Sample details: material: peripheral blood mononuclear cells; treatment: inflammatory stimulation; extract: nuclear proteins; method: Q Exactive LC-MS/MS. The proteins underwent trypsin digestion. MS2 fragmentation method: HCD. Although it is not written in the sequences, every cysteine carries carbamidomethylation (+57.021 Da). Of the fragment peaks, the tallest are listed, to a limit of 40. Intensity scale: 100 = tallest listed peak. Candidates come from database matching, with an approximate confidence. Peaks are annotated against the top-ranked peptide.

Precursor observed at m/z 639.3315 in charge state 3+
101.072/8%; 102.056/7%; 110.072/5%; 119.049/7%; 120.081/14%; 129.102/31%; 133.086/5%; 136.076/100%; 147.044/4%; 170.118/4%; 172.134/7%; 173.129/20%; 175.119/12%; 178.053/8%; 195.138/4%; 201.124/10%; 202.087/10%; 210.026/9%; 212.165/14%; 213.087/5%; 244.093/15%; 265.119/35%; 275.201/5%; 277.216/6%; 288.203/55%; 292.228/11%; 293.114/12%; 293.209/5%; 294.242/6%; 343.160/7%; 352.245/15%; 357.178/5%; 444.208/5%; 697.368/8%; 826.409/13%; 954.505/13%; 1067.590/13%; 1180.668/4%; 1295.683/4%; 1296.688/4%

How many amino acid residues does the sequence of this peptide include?
A total of 15 residues.

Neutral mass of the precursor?
First m/z − 1.00728, then × 3: 1914.973 Da.

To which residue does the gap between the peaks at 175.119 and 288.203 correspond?
For a gap of 113.084, the match is leucine or isoleucine (L/I), with residue mass 113.084.

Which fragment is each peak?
[(175.12, "y1"), (288.20, "y2"), (697.37, "y5"), (826.41, "y6"), (954.51, "y7"), (1067.59, "y8"), (1180.67, "y9"), (293.11, "b2"), (265.12, "a2"), (173.13, "internal TV-CO"), (201.12, "internal TV"), (244.09, "internal QD"), (343.16, "internal VQD"), (357.18, "internal QDI"), (444.21, "internal TVQD"), (101.07, "imm Q"), (102.06, "imm E"), (120.08, "imm F"), (136.08, "imm Y")]

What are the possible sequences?
YETVQDILKEFFDLR
Match probability: 99%
Also possible: nothing close